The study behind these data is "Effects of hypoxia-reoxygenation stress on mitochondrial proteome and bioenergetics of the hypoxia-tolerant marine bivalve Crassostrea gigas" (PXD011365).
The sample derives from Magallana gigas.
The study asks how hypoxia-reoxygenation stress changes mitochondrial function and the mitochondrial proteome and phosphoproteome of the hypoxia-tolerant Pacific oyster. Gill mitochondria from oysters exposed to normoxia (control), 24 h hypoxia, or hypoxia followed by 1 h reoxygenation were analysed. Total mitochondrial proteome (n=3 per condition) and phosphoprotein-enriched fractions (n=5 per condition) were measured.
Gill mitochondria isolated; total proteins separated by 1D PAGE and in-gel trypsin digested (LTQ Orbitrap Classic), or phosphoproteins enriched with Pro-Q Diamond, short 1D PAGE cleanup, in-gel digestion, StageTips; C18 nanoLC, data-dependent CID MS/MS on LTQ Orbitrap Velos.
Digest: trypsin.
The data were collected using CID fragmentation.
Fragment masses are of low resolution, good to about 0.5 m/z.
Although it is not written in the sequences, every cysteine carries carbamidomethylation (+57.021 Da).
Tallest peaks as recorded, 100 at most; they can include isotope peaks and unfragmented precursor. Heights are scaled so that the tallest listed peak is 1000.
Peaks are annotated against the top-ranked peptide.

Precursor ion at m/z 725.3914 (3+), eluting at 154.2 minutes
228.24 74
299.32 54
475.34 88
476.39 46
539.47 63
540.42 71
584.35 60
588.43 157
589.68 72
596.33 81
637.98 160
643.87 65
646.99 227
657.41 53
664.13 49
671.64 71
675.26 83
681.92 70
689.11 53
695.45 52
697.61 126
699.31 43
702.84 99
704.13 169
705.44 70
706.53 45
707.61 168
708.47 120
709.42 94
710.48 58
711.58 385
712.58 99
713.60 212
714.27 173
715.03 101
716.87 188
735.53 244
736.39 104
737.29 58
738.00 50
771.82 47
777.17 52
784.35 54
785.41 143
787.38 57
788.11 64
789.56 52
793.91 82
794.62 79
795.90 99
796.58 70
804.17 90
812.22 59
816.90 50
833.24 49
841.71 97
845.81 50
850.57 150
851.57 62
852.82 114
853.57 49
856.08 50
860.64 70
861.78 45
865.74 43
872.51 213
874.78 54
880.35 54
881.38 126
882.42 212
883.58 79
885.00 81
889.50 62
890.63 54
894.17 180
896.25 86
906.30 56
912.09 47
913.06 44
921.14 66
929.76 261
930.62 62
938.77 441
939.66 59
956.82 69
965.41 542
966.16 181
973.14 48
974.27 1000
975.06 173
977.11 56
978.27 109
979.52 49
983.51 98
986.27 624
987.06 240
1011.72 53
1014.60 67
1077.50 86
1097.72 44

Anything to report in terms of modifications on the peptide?
Negative.

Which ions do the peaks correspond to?
y(5) 475.34
y(6) +I 588.43
y(7) +F 735.53
y(8) +F 882.42
y(9) +T 983.51
y(10) +N 1097.72
y(15)++ 795.90
y(16)++ +L 852.82
y(17)++ +G 881.38
y(18)++ +D 938.77
y(19)++ +A 974.27
b(2) +NL 228.24
b(6) 584.35
b(11) 1077.50
b(11)++ 539.47
b(12)++ +N 596.33
b(13)++ +T 646.99
b(15)++ +FF 793.91
b(16)++ +I 850.57
b(17)++ +S 894.17
b(19)++ +AI 986.27
b(20)++ +G 1014.60
b(13)-H2O++ 637.98
b(14)-H2O++ 711.58
b(16)-H2O++ 841.71
b(17)-H2O++ 885.00
b(18)++ or y(18)-H2O++ 929.76
y(7) iso1 736.39
y(8) iso1 883.58

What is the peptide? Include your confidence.
1. NLADGLSHLGVNTFFISAIGK - 0.99